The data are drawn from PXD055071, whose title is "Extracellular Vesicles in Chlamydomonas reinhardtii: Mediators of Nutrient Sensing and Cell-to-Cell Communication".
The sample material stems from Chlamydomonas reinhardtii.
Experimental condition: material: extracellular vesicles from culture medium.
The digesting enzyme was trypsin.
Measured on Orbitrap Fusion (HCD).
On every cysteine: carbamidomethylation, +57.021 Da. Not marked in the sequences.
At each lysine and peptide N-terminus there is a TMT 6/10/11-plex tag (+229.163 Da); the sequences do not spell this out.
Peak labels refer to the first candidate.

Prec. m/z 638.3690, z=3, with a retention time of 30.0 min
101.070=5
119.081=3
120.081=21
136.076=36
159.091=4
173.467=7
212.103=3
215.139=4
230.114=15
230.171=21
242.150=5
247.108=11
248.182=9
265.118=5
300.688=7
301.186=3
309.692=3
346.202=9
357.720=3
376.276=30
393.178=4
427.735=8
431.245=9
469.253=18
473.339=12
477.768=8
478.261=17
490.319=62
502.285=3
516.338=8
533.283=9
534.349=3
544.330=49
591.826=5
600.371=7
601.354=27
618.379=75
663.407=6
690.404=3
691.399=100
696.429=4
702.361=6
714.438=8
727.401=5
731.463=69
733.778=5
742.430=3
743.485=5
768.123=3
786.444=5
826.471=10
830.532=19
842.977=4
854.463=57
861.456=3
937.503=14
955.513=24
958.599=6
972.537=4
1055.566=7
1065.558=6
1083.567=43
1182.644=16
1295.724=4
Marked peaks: imm. Q at 101.070; imm. F at 120.081; imm. Y at 136.076; internal TQ-H2O at 212.103; internal TQ at 230.114; cleaved tag at 230.171; internal LQ at 242.150; internal YT-H2O at 247.108; internal YT at 265.118; y3 2+ at 309.692; y4-NH3 2+ at 357.720; y1 at 376.276; internal YTQ at 393.178; b2 at 431.245; y2 at 490.319; a3 at 516.338; b3 at 544.330; y3-H2O at 600.371; y3-NH3 at 601.354; y3 at 618.379; a4 at 663.407; b4 at 691.399; y4-NH3 at 714.438; y4 at 731.463; a5 at 826.471; y5 at 830.532; b5 at 854.463; b6-H2O at 937.503; b6 at 955.513; y6 at 958.599; b7-H2O at 1065.558; b7 at 1083.567; b8 at 1182.644; b9 at 1295.724
Peptide matches:
- SNLFYTQVLQNK [0.99]
Calculated monoisotopic mass: 1912.0824 Da
Precursor mass error: +1.5 ppm
Share of listed intensity explained: 81%
Backbone bonds with an ion: 10 of 11
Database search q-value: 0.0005
Protein match: DNA-directed RNA polymerase subunit beta'' (rpoC2, Q7PCJ6)
Protein positions: 723-734
Protein's organism: Chlamydomonas reinhardtii
Order taken from the database: S1-N2